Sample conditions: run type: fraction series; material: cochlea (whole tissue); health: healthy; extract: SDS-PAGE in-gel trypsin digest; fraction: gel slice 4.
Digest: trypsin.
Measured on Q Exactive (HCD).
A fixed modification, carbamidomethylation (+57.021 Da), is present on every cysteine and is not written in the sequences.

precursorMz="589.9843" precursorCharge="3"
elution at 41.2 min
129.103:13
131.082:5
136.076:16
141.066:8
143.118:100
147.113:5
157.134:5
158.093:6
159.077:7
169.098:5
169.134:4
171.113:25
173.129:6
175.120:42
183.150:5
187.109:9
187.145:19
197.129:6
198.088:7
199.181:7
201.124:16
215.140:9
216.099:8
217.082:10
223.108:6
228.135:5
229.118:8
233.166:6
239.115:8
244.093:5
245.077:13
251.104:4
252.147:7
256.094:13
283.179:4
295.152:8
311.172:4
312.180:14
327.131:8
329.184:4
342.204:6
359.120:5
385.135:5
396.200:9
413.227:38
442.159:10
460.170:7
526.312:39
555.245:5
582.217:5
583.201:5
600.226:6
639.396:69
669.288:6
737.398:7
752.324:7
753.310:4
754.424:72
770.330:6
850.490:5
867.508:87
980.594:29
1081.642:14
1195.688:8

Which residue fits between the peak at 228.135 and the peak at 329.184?
The peaks are 101.049 apart, matching threonine (T) with residue mass 101.048.

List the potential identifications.
  GLGTDENTIIDIITHR (very strong)

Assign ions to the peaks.
175.120 y1 | 312.180 y2 | 413.227 y3 | 526.312 y4 | 639.396 y5 | 754.424 y6 | 867.508 y7 | 980.594 y8 | 1081.642 y9 | 1195.688 y10 | 171.113 b2 | 228.135 b3 | 329.184 b4 | 158.093 y1-NH3 | 295.152 y2-NH3 | 396.200 y3-NH3 | 737.398 y6-NH3 | 311.172 b4-H2O | 555.245 b6-H2O | 669.288 b7-H2O | 770.330 b8-H2O | 143.118 a2 | 131.082 GT-CO internal | 141.066 GT-H2O internal | 159.077 GT internal | 187.145 TI-CO internal | 197.129 TI-H2O internal | 198.088 NT-H2O internal | 201.124 ID-CO internal | 215.140 TI internal | 216.099 NT internal | 217.082 TD internal | 229.118 ID internal | 239.115 TH internal | 244.093 EN internal | 245.077 DE internal | 342.204 IID internal | 359.120 DEN internal | 460.170 TDEN internal

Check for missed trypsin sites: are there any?
Missed cleavages: none.

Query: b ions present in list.
b2, b3 and b4.

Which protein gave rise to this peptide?
Annexin (ANXA6, A0A286X7S2, Cavia porcellus), residues 438 to 453.